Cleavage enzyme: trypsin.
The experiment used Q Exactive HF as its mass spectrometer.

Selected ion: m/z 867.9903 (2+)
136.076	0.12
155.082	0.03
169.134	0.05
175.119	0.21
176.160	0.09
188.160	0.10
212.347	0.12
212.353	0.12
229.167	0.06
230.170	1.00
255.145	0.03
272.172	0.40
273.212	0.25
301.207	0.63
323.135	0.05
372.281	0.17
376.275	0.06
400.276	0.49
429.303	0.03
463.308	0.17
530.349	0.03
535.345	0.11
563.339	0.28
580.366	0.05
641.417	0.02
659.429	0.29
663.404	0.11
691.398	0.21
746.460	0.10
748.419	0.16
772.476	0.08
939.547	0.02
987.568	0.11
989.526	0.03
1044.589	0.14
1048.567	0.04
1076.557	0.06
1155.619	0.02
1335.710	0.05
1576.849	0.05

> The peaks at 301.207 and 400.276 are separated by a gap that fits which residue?
Subtraction gives 99.069, which matches the residue mass of valine (V) (99.068).

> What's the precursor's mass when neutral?
Neutral mass: 1733.966 Da; formula: (m/z − 1.00728) × 2.

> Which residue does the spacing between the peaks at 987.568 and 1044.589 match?
That is a gap of 57.021, so it matches glycine (G) (residue mass 57.021).

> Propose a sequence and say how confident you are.
[TMT6plex]-AVYQGPGSSPVK[TMT6plex]S
Estimated confidence: confident
Other candidates: none close

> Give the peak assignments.
136.076 is imm. Y; 155.082 is internal GP; 230.170 is tag ion; 273.212 is a1; 301.207 is b1; 372.281 is a2; 400.276 is b2; 463.308 is y2; 535.345 is a3; 563.339 is b3; 641.417 is y4-H2O; 659.429 is y4; 663.404 is a4; 691.398 is b4; 746.460 is y5; 748.419 is b5; 987.568 is y8; 989.526 is b8; 1044.589 is y9; 1048.567 is a9; 1076.557 is b9; 1335.710 is y11